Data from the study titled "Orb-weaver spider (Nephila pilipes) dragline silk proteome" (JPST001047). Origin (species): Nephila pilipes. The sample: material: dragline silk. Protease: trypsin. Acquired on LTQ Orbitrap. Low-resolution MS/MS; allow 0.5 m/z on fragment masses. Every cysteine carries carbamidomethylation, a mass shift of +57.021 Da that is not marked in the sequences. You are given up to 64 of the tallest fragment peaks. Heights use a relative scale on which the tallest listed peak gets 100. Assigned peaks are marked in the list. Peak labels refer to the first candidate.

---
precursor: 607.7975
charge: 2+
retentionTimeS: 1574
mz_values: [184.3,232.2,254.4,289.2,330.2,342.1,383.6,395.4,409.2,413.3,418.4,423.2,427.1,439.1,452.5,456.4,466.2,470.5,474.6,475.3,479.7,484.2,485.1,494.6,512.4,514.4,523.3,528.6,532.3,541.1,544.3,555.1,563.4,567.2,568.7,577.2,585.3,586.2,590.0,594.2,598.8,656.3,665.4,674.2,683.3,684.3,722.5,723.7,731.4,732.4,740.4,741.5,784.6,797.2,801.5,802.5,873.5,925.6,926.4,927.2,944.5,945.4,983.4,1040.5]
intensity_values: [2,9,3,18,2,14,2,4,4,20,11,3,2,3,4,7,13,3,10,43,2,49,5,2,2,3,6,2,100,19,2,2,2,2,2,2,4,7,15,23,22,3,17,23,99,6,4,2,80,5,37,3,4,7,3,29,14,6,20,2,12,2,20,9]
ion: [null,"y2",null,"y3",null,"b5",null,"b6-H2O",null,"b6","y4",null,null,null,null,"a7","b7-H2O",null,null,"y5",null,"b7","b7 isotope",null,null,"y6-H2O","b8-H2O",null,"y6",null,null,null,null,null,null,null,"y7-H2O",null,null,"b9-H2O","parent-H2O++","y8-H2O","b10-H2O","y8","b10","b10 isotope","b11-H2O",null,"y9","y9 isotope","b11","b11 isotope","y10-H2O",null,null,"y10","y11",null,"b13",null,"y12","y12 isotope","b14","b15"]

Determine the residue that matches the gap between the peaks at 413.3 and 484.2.
A gap of 70.9 fits alanine (A), residue mass 71.0.

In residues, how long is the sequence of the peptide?
16 residues in total.

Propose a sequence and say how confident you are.
GAAAAAAGAAGGEGGR
Conf.: 0.99
Lower-ranked matches: n/a

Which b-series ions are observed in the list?
b5, b6, b7, b10, b11, b13, b14 and b15.

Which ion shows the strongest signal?
The peak at m/z 532.3 is the ion y6, which here means the last 6 residues (GGEGGR), charge 1+.